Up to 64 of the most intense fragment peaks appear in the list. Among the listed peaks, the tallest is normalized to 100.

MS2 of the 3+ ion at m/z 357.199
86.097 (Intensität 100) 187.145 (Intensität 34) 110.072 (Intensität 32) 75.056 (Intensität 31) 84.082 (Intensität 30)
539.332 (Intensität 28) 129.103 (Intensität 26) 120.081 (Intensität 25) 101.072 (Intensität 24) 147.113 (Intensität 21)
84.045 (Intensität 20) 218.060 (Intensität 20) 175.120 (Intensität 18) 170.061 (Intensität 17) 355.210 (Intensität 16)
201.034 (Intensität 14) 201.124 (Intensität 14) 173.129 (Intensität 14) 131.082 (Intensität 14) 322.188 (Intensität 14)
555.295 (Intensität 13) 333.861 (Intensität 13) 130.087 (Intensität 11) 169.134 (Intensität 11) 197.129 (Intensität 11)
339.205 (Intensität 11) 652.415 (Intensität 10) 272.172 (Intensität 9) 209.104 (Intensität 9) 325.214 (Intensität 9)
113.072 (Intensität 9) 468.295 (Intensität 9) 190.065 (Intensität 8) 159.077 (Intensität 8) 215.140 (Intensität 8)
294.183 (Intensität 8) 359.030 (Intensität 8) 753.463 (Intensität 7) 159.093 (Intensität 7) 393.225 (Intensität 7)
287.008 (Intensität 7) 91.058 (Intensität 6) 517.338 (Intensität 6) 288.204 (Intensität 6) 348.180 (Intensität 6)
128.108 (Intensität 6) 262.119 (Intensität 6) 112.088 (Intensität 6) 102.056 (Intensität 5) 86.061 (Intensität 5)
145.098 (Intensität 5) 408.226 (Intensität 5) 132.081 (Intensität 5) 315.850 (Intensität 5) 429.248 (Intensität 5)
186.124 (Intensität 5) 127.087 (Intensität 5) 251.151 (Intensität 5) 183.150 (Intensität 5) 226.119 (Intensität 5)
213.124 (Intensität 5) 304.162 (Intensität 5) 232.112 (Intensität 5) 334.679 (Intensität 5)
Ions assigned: 147.11 is y1 +K, 355.21 is y3 +HA, 468.30 is y4 +I, 539.33 is y5 +A, 652.42 is y6 +I, 753.46 is y7 +T, 218.06 is b2 +GC[Carbamidomethyl], 129.10 is y1-H2O, 130.09 is y1-NH3, 201.12 is y2-NH3, 190.07 is a2, 322.19 is int(AIH), 393.23 is int(AIHA), 84.08 is imm(K-NH3), 86.10 is imm(L/I), 110.07 is imm(H)
Proposed peptides:
#1 GC[Carbamidomethyl]VTIAIHAK	99%
Formula: C46H80N14O13S; Theoretical neutral mass: 1068.5750 Da; Share of listed intensity explained: 42%; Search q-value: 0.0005; Protein: UPF0235 protein C15orf40 (C15orf40, Q8WUR7); Organism: Homo sapiens; Precursor neutral mass: 1068.575 Da; Order not fixed by the main ion series: G1-C2, H8-A9

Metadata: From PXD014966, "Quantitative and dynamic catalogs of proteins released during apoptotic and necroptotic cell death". The sample analysed here came from Homo sapiens. Conditions of this sample: treatment: vehicle (DMSO); time: 7 h; method: label-free. The enzyme used for digestion was trypsin. Fragmentation method: HCD.